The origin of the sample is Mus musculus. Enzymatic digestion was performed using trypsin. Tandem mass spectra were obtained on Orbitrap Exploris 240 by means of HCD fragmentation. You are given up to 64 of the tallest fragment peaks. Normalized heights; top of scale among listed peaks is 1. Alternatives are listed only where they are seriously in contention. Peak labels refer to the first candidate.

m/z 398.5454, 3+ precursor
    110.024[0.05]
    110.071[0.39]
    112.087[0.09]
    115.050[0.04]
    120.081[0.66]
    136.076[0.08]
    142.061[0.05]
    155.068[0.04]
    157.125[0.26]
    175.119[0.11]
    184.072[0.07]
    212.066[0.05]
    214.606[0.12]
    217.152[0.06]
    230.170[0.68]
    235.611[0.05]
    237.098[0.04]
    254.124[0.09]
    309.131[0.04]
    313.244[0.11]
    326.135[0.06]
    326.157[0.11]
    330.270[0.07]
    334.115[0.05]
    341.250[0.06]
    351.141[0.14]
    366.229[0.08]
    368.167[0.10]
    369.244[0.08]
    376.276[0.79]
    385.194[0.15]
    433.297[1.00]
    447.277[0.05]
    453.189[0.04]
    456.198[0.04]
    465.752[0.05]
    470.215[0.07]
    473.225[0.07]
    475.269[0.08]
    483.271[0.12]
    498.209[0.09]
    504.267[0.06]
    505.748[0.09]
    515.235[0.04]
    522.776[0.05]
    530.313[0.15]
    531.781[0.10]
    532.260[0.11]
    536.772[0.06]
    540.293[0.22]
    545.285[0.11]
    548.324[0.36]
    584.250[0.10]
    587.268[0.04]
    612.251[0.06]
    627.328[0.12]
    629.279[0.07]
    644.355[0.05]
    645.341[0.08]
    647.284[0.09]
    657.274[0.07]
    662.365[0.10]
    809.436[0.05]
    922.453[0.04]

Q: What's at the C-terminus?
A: Lysine (K).

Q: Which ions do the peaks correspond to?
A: 376.28 y1 +K(tmt), 433.30 y2 +G, 217.15 y2++, 548.32 y3 +D, 662.37 y4 +N, 809.44 y5 +F, 483.27 y6++ +R, 540.29 y7++ +N, 385.19 b3 +NNR, 532.26 b4 +F, 530.31 y3-H2O, 644.36 y4-H2O, 645.34 y4-NH3, 531.78 y7-NH3++, 212.07 b2-NH3, 368.17 b3-NH3, 515.24 b4-NH3, 629.28 b5-NH3, 504.27 a4, 112.09 immonium R-NH3, 120.08 immonium F, 230.17 whole tag

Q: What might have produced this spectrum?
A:
1. NNRFNDGK(tmt) (prob. 99%)

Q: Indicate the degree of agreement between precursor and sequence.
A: theoretical_mz=398.5457; error=-0.7 ppm.

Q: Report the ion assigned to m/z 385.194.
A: Peak m/z 385.194 -> b3: the first 3 residues (NNR), charge 1+.

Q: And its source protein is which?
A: Regucalcin (Rgn, Q64374), residues 99 to 106.